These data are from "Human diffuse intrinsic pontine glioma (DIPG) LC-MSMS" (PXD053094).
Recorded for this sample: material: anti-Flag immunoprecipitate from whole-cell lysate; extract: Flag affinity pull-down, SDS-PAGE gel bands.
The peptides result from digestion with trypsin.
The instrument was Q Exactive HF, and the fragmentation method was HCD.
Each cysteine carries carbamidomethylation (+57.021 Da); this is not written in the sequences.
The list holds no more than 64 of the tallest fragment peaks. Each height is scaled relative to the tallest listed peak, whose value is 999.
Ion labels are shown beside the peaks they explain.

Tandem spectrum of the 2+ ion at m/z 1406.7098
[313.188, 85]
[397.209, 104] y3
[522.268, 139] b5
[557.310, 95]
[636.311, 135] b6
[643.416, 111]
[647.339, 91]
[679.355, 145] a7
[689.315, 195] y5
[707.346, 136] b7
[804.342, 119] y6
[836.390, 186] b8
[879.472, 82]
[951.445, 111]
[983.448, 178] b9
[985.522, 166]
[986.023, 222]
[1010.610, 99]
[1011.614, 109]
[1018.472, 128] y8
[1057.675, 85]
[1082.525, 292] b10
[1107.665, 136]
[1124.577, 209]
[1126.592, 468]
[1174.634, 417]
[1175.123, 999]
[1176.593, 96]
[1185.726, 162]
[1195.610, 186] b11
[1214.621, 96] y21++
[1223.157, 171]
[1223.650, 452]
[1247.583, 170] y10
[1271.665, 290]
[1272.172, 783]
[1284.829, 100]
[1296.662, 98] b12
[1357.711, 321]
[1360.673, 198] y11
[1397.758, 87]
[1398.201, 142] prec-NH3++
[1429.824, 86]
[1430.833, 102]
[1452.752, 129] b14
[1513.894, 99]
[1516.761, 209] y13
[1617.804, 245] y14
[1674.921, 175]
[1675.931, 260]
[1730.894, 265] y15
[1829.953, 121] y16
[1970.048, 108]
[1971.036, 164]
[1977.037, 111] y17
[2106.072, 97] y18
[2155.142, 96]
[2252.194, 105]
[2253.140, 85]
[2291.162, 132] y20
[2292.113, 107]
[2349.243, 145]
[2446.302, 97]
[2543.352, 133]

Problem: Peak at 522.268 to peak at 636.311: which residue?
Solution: The gap comes to 114.043. The residue that fits is asparagine (N), residue mass 114.043.

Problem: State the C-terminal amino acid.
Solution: That is lysine (K).

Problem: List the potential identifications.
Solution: GIDVHNAEFVLTGVLTQTLDYESYK (prob. 0.99)

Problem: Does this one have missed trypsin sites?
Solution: Count: 0.

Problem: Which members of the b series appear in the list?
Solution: b5, b6, b7, b8, b9, b10, b11, b12 and b14.

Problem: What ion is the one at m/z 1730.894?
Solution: The ion y15 gives the peak at m/z 1730.894; it corresponds to the last 15 residues (LTGVLTQTLDYESYK), charge 1+.

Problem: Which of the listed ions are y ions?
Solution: y3, y5, y6, y8, y10, y11, y13, y14, y15, y16, y17, y18, y20 and y21.